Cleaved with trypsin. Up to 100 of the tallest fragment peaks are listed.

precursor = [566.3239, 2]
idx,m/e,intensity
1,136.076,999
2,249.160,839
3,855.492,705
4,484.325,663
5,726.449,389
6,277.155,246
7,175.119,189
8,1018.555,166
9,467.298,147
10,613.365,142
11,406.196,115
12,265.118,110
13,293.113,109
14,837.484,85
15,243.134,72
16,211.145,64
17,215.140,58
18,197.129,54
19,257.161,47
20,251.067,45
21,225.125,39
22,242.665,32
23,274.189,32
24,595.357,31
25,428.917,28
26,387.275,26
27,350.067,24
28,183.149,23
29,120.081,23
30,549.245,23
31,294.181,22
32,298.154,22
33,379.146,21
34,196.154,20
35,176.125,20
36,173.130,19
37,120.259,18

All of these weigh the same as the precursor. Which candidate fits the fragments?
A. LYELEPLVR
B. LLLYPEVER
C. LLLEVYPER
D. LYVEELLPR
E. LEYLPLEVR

Selected: A, LYELEPLVR.

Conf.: secure, 99%
Ions assigned: [(136.076, "imm Y"), (175.119, "y(1)+"), (176.125, "y(1)+ M+1"), (183.149, "internal PL-CO"), (211.145, "internal PL"), (215.140, "internal EL-CO"), (225.125, "internal EL-H2O"), (242.665, "y(4)++"), (243.134, "internal EL"), (249.160, "a(2)+"), (257.161, "y(2)-NH3+"), (265.118, "internal YE-CO"), (274.189, "y(2)+"), (277.155, "b(2)+"), (293.113, "internal YE"), (387.275, "y(3)+"), (406.196, "b(3)+"), (467.298, "y(4)-NH3+"), (484.325, "y(4)+"), (595.357, "y(5)-H2O+"), (613.365, "y(5)+"), (726.449, "y(6)+"), (837.484, "y(7)-H2O+"), (855.492, "y(7)+"), (1018.555, "y(8)+")]